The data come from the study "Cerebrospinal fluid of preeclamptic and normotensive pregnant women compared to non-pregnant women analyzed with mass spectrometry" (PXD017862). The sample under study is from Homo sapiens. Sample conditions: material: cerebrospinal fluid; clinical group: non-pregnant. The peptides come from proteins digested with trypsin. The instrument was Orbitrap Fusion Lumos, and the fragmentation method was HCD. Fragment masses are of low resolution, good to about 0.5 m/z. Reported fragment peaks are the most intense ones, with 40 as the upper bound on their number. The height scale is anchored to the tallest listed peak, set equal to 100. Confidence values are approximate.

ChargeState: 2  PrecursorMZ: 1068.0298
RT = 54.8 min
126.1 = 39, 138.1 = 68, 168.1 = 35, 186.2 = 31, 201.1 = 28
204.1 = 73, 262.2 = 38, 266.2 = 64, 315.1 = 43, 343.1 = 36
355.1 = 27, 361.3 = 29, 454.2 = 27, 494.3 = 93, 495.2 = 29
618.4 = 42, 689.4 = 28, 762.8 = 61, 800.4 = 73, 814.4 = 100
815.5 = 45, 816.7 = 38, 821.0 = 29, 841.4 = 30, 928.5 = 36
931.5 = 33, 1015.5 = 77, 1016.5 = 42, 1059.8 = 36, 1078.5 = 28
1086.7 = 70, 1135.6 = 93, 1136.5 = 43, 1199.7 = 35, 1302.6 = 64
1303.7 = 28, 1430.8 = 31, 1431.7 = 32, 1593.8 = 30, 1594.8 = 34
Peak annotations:
- 814.4: y8
- 1015.5: y10
- 1086.7: y11
- 1302.6: y13
- 815.5: y8 isotope
- 315.1: b3
- 1016.5: y10 isotope
- 618.4: y6
- 262.2: y2
- 928.5: y9
- 1199.7: y12
- 1594.8: y15 isotope
- 1431.7: y14 isotope
- 1430.8: y14
- 1593.8: y15
- 361.3: y3
- 1303.7: y13 isotope
Sequences that fit:
#1 AQDAGVYQCLASNPVGTVVSR - firm, 99%
Elemental formula: C90H147N27O31S; Monoisotopic mass: 2134.0477 Da; Explained intensity: 43%; Bond coverage: 12 of 20; From protein: Contactin-2 (CNTN2, Q02246); Observed mass: 2134.045 Da